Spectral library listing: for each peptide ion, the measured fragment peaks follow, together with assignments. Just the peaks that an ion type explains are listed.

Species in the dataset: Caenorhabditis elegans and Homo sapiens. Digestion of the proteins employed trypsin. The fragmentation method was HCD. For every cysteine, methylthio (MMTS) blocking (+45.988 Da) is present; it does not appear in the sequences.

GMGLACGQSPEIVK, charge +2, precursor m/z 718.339
129.1022=696 <y1-H2O>
143.1178=478 <int(GL-CO)>
147.1126=527 <y1>
161.0741=363 <a2>
171.1128=354 <int(GL)>
189.0691=540 <b2>
246.0905=999 <b3>
585.3581=594 <y5>
857.4696=485 <y8>
1006.4698=819 <y9>
1077.5015=587 <y10>
Estimated probability: 99%

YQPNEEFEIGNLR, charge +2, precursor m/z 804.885
120.0810=260 <imm F>
136.0757=999 <imm Y>
175.1192=192 <y1>
212.1026=186 <int(PN)>
292.1293=225 <b2>
341.1453=85 <int(PNE)>
402.2464=186 <y3>
459.2670=190 <y4>
572.3497=171 <y5>
701.3915=151 <y6>
848.4576=221 <y7>
977.5006=238 <y8>
1106.5431=204 <y9>
1220.5826=211 <y10>
1317.6420=935 <y11>
Estimated probability: 99%